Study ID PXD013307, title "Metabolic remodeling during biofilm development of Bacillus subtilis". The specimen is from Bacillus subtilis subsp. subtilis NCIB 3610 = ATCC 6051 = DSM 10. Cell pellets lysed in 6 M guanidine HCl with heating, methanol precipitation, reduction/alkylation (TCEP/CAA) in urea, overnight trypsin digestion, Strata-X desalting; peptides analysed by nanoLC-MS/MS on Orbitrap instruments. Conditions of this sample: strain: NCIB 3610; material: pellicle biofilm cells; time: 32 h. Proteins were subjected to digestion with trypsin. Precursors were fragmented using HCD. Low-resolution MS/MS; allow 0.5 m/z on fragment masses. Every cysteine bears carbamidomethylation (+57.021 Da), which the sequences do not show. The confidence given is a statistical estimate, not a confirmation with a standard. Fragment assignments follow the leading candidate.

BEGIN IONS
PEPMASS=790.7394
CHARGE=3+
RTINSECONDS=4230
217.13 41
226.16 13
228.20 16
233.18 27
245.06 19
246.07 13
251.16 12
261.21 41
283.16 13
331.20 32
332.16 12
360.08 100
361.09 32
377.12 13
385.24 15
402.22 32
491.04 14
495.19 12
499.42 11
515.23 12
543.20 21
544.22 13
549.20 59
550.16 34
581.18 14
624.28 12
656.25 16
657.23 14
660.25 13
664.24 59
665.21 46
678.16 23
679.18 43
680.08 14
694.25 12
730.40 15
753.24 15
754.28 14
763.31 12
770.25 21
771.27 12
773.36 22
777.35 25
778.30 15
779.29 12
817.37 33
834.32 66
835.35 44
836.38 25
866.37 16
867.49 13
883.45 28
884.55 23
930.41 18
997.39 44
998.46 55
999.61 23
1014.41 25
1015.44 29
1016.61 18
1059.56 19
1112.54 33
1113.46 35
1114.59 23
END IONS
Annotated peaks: y3 +GVR at 331.20; y4 +A at 402.22; y5 +F at 549.20; y6 +D at 664.24; y7 +L at 777.35; y8 +G at 834.32; y9 +Y at 997.39; y9^2 at 499.42; y10 +D at 1112.54; y12^2 +PF at 679.18; b2 +LF at 261.21; b5 +GPQ at 543.20; b6 +I at 656.25; b7 +N at 770.25; b8 +L at 883.45; b9 +M at 1014.41; y4-NH3 at 385.24; b7-NH3 at 753.24; b8-NH3 at 866.37; a2 at 233.18; b7+i at 771.27; y7+i at 778.30; y8+i at 835.35
Interpretation: LFGPQINLMPFDYGLDFAGVR
Conf.: almost certain
Lower-ranked matches: -
Monoisotopic mass: 2369.1878 Da; Precursor error: +3.6 ppm; Intensity explained: 44%; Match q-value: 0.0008; Protein: Dimodular nonribosomal peptide synthase (dhbF, P45745); Taxon: Bacillus subtilis; Observed mass: 2369.196 Da